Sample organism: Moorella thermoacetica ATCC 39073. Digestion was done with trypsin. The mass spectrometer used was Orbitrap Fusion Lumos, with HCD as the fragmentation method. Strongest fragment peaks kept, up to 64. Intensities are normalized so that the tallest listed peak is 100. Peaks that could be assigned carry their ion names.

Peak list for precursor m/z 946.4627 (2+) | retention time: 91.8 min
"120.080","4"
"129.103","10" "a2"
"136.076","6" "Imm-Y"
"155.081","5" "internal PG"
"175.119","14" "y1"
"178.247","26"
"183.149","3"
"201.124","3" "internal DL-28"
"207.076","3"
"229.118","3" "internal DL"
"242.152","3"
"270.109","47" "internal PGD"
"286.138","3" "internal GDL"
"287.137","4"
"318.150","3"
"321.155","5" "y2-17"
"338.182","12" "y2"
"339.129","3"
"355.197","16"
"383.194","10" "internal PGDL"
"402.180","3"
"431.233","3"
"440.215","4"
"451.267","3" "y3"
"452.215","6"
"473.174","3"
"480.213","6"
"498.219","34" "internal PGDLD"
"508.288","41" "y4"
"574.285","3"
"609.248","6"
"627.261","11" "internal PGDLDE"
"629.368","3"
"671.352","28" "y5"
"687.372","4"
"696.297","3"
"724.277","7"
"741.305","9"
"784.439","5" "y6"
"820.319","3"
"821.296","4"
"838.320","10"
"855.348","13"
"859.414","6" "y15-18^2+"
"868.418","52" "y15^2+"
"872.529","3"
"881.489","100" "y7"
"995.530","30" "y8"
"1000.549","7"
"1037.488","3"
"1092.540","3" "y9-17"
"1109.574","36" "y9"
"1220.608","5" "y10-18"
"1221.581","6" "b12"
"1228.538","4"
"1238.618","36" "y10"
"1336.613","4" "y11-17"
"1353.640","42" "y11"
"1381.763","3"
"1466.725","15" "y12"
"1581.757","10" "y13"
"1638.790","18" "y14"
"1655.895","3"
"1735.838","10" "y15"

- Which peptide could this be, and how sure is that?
  GVPGDLDENNPLYGLYR
How sure: almost certain

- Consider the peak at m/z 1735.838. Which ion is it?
  The annotation at m/z 1735.838 is y15, which stands for the last 15 residues (PGDLDENNPLYGLYR), charge 1+.

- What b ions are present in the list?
  b12.

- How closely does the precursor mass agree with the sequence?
  The calculated m/z is 946.4629, so the error is -0.2 ppm.

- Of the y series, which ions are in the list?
  y1, y2, y3, y4, y5, y6, y7, y8, y9, y10, y11, y12, y13, y14 and y15.